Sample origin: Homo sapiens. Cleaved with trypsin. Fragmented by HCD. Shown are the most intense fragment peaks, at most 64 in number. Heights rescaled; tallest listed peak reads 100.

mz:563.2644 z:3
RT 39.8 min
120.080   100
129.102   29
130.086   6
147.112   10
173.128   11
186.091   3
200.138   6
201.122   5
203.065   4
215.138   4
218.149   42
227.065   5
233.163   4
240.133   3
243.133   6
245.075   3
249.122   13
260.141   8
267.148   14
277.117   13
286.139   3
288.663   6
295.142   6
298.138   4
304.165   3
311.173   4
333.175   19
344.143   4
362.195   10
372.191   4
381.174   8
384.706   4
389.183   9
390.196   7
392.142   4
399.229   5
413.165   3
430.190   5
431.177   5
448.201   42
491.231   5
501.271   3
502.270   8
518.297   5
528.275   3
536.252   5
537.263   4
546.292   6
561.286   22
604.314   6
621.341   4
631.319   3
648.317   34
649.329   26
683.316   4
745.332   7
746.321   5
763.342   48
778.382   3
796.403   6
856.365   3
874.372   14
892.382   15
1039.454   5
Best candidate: MKELFFEDSIDDAK
Posterior probability: 0.99
Modified residues: none
Intensity explained: 83%
Cleavages seen: 12 of 13
From protein: CCR4-NOT transcription complex subunit 8 (CNOT8, Q9UFF9)
Measured neutral mass: 1686.771 Da
Order taken from the database: M1-K2
Fragment ions: y1 (147.112), y2 (218.149), y3 (333.175), y4 (448.201), y5 (561.286), y6 (648.317), y7 (763.342), y8 (892.382), y9 (1039.454), b2 (260.141), b3 (389.183), b4 (502.270), b5 (649.329), b6 (796.403), y1-H2O (129.102), y1-NH3 (130.086), y2-H2O (200.138), y2-NH3 (201.122), y4-H2O (430.190), y4-NH3 (431.177), y7-H2O (745.332), y7-NH3 (746.321), y8-H2O (874.372), b3-H2O²⁺ (186.091), b5-H2O (631.319), b6-NH3²⁺ (390.196), a5 (621.341), int. DS (203.065), int. EL-CO (215.138), int. ED-H2O (227.065), int. EL (243.133), int. ED (245.075), int. FE-CO (249.122), int. FF-CO (267.148), int. FE (277.117), int. FF (295.142), int. IDD (344.143), int. FED (392.142), int. KELF (518.297), F immonium (120.080)